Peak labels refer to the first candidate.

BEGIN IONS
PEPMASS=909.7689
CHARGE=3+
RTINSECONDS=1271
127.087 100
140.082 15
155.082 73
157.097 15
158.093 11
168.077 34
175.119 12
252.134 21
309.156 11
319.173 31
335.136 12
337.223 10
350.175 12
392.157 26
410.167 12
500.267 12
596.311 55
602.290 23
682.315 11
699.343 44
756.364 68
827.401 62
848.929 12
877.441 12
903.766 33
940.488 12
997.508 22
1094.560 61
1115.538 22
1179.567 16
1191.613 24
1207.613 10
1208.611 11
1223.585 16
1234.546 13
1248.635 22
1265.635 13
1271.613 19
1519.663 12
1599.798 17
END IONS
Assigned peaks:
y1 175.119
y3 319.173
y6 602.290
y7 699.343
y7²⁺ 350.175
y8 756.364
y9 827.401
y10 940.488
y11 997.508
y12 1094.560
y13 1191.613
y13²⁺ 596.311
y14 1248.635
y24²⁺ 1115.538
y26²⁺ 1179.567
y28²⁺ 1271.613
y7-NH3 682.315
b2-H2O 168.077
b5-NH3 410.167
b14-NH3 1234.546
b17-NH3 1519.663
a2 158.093
precursor-H2O³⁺ 903.766
int(GP-CO) 127.087
int(GP) 155.082
int(GPP) 252.134
int(GPPG) 309.156
Rank 1: QGPSGASGERGPP[Oxidation]GPMGPPGLAGPPGESGR
Assignment confidence: 30%
Next best: QGPSGSSGERGPPGPMGPPGIAGPPGESGR, probability 5%

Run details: Taxonomy: Homo sapiens. For digestion, trypsin was used. Instrument: Q Exactive.